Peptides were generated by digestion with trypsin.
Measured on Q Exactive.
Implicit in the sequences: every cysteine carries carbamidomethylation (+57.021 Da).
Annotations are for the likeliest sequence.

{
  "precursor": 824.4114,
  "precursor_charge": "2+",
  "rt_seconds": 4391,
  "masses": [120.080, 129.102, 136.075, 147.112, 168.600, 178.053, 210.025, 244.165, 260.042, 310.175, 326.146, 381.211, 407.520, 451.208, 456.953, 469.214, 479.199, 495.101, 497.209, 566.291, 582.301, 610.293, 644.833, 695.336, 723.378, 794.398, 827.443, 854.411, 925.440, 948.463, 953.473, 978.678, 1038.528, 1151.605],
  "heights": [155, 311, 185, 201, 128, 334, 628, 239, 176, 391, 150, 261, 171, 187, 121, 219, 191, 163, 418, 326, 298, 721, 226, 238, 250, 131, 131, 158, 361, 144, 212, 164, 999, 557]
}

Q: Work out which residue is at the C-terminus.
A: K, lysine.

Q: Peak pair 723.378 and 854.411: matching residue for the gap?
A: The residue matching the gap of 131.033 is methionine (M), residue mass 131.040.

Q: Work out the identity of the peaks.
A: 129.10 -> y1-H2O; 136.08 -> imm. Y; 147.11 -> y1; 310.18 -> y2; 326.15 -> int(TSH); 381.21 -> y3; 469.21 -> a5; 479.20 -> b5-H2O; 497.21 -> b5; 566.29 -> y5; 582.30 -> a6; 610.29 -> b6; 644.83 -> y11++; 695.34 -> y6; 723.38 -> b7; 794.40 -> y7; 854.41 -> b8; 925.44 -> y8; 953.47 -> b9; 1038.53 -> y9; 1151.61 -> y10

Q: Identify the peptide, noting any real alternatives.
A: GNTSHIIMVEGQAYK [0.99]

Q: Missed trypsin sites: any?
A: Count: 0.

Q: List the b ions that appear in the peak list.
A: b5, b6, b7, b8 and b9.

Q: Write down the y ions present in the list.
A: y1, y2, y3, y5, y6, y7, y8, y9, y10 and y11.

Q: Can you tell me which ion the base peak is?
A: Ion: y9. m/z: 1038.528. Corresponds to the last 9 residues (IMVEGQAYK), charge 1+.